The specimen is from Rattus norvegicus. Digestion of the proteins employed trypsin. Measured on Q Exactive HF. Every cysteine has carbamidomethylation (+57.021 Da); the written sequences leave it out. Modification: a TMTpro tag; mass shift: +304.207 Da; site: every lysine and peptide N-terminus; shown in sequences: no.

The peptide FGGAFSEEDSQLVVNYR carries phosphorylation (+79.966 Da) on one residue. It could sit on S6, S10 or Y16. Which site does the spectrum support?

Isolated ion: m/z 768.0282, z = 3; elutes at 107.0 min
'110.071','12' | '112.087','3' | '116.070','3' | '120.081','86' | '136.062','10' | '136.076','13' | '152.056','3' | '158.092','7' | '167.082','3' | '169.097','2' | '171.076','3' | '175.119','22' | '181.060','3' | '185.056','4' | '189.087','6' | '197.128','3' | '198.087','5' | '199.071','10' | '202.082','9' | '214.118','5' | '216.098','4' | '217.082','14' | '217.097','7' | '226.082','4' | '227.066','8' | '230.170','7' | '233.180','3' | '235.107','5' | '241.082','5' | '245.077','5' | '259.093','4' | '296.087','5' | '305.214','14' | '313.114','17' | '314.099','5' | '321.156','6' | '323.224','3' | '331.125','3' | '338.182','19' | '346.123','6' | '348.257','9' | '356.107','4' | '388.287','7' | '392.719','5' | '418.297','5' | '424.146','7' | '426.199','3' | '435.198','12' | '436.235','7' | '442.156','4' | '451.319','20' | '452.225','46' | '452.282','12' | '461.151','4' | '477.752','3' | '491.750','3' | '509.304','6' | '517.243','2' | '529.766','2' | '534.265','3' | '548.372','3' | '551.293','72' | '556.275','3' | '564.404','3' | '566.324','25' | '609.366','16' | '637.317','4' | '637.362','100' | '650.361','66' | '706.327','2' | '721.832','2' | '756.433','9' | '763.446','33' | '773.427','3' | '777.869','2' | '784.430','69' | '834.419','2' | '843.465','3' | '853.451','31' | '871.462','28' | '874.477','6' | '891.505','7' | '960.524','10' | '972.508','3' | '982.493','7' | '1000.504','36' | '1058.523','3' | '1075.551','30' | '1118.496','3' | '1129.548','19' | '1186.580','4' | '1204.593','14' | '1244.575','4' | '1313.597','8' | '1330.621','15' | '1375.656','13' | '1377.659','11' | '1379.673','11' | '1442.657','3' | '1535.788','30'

The peptide is FGGAFSEEDS(ph)QLVVNYR, with the modification on S10. Judged by b6 at 871.462, b7 at 1000.504 and b8 at 1129.548, the fit is to S10 and not to S6. S10 accounts for y3 at 452.225, y4 at 551.293 and y5 at 650.361, which Y16 cannot do.

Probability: 99%
Interpreted peaks: y1 175.119 | y2 338.182 | y3 452.225 | y4 551.293 | y5 650.361 | y6 763.446 | y7 891.505 | b1 452.282 | b2 509.304 | b3 566.324 | b4 637.362 | b5 784.430 | b6 871.462 | b7 1000.504 | b8 1129.548 | b9 1244.575 | y1-NH3 158.092 | y2-NH3 321.156 | y3-NH3 435.198 | y4-NH3 534.265 | y7-NH3 874.477 | y8-H3PO4 960.524 | y9-H3PO4 1075.551 | y10-H3PO4 1204.593 | b6-H2O 853.451 | b7-H2O 982.493 | b10-H3PO4 1313.597 | a4 609.366 | a5 756.433 | a6 843.465 | a7 972.508 | internal SE-CO 189.087 | internal SE-H2O 199.071 | internal VN 214.118 | internal SE 217.082 | internal FS-H2O 217.097 | internal ED-H2O 227.066 | internal FS 235.107 | internal EE-H2O 241.082 | internal ED 245.077 | internal EE 259.093 | internal SEE 346.123 | internal SEED 461.151 | imm. R-NH3 112.087 | imm. F 120.081 | imm. Y 136.076 | intact tag 305.214